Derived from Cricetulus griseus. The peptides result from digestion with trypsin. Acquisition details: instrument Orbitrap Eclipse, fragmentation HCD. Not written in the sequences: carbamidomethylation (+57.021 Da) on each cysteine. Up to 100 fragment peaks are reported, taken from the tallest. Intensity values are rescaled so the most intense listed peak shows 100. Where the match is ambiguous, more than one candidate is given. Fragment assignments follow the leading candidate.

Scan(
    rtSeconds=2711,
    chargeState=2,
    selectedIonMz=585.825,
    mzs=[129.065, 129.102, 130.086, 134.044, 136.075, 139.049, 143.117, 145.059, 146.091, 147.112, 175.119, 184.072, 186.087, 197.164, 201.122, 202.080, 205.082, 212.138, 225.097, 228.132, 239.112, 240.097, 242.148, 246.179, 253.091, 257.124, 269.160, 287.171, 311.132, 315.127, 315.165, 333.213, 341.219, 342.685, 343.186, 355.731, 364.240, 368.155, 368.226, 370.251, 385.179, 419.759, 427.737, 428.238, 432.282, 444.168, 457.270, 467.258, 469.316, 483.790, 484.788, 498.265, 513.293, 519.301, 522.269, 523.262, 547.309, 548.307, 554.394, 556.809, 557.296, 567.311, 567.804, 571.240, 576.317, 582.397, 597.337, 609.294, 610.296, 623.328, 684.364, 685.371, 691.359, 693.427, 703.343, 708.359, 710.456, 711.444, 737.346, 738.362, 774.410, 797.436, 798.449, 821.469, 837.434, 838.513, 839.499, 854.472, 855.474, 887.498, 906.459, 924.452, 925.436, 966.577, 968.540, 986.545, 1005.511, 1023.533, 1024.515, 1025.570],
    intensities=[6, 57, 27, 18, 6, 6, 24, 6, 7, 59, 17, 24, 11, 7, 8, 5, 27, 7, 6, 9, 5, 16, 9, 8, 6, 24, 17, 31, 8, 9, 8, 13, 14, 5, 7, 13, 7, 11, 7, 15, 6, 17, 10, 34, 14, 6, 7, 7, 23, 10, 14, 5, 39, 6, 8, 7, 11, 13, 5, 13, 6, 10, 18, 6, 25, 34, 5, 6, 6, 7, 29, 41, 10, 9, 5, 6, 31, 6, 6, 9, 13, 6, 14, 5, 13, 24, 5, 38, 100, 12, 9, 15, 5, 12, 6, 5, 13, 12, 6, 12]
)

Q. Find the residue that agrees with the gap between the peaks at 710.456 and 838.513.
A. A gap of 128.057 fits glutamine (Q), residue mass 128.059.

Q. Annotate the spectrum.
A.
ion	m/z
y1 +D	134.044
y2 +A	205.082
b4	469.316
b5 +L	582.397
b6 +Q	710.456
b6²⁺	355.731
b7 +Q	838.513
b7²⁺	419.759
b8 +Q	966.577
b8²⁺	483.790
b9²⁺ +A	519.301
y3-H2O	315.127
y4-NH3	444.168
y5-H2O	571.240
b6-NH3	693.427

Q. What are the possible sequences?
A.
#1 KIQVLQQQAD | 0.99

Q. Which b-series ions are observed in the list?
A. b4, b5, b6, b7, b8 and b9.